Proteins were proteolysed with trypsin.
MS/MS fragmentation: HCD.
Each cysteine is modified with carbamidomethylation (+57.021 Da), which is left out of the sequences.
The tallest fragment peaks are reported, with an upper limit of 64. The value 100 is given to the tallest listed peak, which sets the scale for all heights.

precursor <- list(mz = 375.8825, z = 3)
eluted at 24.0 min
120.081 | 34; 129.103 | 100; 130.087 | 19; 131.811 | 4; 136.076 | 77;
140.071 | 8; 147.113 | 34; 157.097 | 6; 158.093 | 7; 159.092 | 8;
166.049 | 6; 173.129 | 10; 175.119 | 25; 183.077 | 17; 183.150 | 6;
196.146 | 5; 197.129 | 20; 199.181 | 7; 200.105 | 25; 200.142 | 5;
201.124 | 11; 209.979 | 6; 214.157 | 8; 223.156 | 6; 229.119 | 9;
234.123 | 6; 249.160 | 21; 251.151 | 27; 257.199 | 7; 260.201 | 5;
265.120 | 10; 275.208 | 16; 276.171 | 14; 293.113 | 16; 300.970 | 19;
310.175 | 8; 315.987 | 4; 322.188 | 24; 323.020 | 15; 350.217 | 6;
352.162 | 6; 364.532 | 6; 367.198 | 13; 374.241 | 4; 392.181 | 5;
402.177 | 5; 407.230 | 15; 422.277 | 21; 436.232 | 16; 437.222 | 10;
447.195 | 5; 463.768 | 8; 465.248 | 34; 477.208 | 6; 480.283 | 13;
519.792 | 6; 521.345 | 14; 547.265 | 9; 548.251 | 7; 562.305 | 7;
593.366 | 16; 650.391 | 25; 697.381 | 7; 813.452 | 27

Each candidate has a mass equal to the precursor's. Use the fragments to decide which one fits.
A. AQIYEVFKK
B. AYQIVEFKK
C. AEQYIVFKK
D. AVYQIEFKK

A.

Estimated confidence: 0.99
Ions assigned:
y1-H2O	129.103
immonium Y	136.076
y1	147.113
immonium F	120.081
y6	813.452
y5	650.391
b2	200.105
y3	422.277
y1-NH3	130.087
b2-NH3	183.077
y2	275.208
y6++	407.230
y4	521.345
y7++	463.768
y2-H2O	257.199
internal YEV	392.181